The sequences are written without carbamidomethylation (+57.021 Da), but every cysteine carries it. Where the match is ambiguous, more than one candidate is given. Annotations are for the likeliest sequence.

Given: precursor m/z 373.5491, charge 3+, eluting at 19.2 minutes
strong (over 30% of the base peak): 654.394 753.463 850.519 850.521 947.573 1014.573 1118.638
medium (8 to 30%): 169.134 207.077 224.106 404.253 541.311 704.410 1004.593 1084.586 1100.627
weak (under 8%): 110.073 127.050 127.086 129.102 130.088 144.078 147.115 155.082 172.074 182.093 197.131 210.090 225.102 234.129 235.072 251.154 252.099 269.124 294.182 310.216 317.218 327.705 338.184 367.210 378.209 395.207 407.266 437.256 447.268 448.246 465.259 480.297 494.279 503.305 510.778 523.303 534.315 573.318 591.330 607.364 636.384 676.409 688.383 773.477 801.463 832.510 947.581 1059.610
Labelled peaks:
y1 147.115
y3 317.218
y4 404.253
y5 541.311
y6 654.394
y6++ 327.705
y7 753.463
y8 850.519
y9 947.573
y10 1004.593
b2 172.074
b3 269.124
y1-H2O 129.102
y1-NH3 130.088
y5-H2O 523.303
y6-H2O 636.384
y8-H2O 832.510
y10-NH3++ 494.279
b3-NH3 252.099
a2 144.078
p 1118.638
internal GP-CO 127.086
internal GP 155.082
internal PV-CO 169.134
internal PV 197.131
internal IH 251.154
internal PPV 294.182
internal PVI 310.216
internal IHS 338.184
internal IHSG 395.207
internal PPVI 407.266
internal VIHS 437.256
internal PVIHSG 591.330
imm H 110.073
Rank 1: NGPPVIHSGIK (prob. 99%)
Mods: none | Theoretical neutral mass: 1117.6244 Da | Bonds covered: 9 of 10 | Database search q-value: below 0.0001 | Precursor neutral mass: 1117.625 Da | Order taken from the database: G9-I10

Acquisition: The peptides come from proteins digested with trypsin.